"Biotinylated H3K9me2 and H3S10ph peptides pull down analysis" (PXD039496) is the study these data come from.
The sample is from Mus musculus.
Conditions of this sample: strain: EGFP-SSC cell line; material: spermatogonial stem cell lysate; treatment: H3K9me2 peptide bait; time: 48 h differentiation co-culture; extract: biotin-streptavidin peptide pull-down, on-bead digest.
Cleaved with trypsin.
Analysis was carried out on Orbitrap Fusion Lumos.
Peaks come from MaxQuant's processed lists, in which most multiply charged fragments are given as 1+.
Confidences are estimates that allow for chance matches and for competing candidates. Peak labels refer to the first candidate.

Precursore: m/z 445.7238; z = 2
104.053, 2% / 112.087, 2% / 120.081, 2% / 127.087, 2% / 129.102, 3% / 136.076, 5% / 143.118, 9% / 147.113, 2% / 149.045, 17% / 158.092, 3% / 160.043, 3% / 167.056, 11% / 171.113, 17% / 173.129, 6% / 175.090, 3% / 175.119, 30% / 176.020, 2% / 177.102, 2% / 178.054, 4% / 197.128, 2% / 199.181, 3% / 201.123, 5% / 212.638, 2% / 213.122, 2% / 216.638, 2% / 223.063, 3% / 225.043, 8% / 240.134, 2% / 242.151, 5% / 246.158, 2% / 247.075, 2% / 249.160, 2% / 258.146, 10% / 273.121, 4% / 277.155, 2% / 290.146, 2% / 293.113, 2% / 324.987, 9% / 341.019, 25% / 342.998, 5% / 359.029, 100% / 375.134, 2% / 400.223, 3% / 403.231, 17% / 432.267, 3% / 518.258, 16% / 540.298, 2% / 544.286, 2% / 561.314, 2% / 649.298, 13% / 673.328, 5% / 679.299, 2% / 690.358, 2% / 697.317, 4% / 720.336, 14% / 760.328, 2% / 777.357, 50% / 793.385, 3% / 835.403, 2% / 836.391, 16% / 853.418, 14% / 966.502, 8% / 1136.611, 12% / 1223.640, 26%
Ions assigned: y1 175.119; y2 290.146; y3 403.231; y4 518.258; y5 649.298; y6 720.336; y7 777.357; b2 171.113; b3 242.151; y1-NH3 158.092; y2-NH3 273.121; y7-NH3 760.328; a2 143.118; internal GAMD 375.134; imm(M) 104.053; imm(R-NH3) 112.087
Call: LGAMDLDR (0.99)
Elemental formula: C36H63N11O13S; Theoretical neutral mass: 889.4328 Da; Error: +0.3 ppm; Share of listed intensity explained: 35%; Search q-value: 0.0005; Source protein: WD repeat-containing protein 43 (Wdr43, Q6ZQL4); Location: 441-448; Organism: Mus musculus